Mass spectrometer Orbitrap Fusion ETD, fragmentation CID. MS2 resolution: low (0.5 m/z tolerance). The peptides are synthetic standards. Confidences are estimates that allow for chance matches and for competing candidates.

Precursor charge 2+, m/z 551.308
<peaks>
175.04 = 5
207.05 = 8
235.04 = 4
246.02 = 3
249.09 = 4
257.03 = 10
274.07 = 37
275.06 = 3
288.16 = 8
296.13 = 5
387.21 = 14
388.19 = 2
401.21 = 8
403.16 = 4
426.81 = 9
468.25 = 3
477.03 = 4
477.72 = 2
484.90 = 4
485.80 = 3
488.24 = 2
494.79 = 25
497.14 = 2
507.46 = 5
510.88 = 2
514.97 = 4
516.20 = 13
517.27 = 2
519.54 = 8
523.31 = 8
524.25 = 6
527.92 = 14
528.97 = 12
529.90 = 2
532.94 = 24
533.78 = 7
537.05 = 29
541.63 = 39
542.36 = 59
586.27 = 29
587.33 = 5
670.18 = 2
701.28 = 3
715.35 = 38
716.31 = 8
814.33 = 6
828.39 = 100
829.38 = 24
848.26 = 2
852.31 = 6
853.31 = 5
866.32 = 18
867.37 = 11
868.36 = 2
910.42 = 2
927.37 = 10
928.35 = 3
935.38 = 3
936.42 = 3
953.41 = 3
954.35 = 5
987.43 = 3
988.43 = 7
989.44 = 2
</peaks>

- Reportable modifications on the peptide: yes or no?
  Yes, the peptide bears carbamidomethylation on C2.

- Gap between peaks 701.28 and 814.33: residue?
  Measured gap 113.05 versus residue mass 113.08: a match to leucine or isoleucine (L/I).

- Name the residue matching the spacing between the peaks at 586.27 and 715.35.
  A difference of 129.08 is observed; it matches glutamate (E), residue mass 129.04.

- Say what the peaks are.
  175.04 y1 +R, 288.16 y2 +I, 401.21 y3 +L, 586.27 y5 +GQ, 715.35 y6 +E, 828.39 y7 +L, 988.43 y8 +C[Carbamidomethyl], 494.79 y8(2+), 274.07 b2 +IC[Carbamidomethyl], 387.21 b3 +L, 516.20 b4 +E, 701.28 b6 +GQ, 814.33 b7 +L, 927.37 b8 +I, 257.03 b2-17, 910.42 b8-17, 246.02 a2, 488.24 a4, 542.36 precursor-18(2+), 388.19 b3 iso1, 517.27 b4 iso1, 587.33 y5 iso1, 716.31 y6 iso1, 829.38 y7 iso1, 928.35 b8 iso1, 989.44 y8 iso1

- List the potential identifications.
  IC[Carbamidomethyl]LEGQLIR
Certainty: 99%

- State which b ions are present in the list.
  b2, b3, b4, b6, b7 and b8.